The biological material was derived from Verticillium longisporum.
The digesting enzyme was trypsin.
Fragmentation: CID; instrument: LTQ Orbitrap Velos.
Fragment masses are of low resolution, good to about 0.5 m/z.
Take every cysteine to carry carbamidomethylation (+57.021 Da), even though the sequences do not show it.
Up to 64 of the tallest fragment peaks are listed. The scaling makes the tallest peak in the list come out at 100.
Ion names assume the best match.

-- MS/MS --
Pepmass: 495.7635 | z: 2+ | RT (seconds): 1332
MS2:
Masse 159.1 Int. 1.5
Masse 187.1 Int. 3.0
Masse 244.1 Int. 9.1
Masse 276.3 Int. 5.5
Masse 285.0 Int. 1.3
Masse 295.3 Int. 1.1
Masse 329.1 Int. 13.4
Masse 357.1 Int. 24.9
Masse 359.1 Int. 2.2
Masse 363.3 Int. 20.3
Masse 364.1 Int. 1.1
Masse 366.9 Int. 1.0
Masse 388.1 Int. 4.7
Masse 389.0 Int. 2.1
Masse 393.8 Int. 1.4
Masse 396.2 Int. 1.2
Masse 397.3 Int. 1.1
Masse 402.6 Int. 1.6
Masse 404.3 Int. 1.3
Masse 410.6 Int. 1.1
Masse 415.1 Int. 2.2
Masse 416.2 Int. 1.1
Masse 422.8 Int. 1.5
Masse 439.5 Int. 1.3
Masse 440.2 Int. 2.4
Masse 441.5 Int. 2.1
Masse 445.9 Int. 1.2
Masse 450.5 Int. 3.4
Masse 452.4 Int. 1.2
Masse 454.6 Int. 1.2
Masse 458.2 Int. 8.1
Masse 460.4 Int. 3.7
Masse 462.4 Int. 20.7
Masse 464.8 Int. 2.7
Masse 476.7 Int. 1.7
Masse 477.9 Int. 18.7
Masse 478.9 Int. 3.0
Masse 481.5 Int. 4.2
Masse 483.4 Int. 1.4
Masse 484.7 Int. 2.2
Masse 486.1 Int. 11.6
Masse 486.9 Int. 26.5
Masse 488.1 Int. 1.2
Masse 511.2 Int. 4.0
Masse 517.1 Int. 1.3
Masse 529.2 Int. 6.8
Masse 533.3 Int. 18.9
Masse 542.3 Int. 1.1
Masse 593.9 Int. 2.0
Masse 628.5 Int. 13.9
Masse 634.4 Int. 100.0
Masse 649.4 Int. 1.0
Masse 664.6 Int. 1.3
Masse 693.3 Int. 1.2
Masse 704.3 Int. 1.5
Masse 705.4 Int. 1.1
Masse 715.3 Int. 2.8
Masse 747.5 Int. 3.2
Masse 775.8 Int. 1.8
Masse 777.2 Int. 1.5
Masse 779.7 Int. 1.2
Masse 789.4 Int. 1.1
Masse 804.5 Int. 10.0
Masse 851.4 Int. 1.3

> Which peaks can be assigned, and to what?
276.3: y(2), 363.3: y(3), 462.4: y(4), 533.3: y(5), 634.4: y(6), 747.5: y(7), 804.5: y(8), 187.1: b(2), 244.1: b(3), 357.1: b(4), 458.2: b(5), 628.5: b(7), 715.3: b(8), 440.2: b(5)-H2O, 511.2: b(6)-H2O, 329.1: a(4), 486.9: prec-H2O++, 364.1: y(3) iso1

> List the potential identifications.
{"DAGITAVSTR": 0.99}

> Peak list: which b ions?
b2, b3, b4, b5, b7 and b8.

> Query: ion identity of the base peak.
m/z 634.4 is y(6): the last 6 residues (TAVSTR), charge 1+.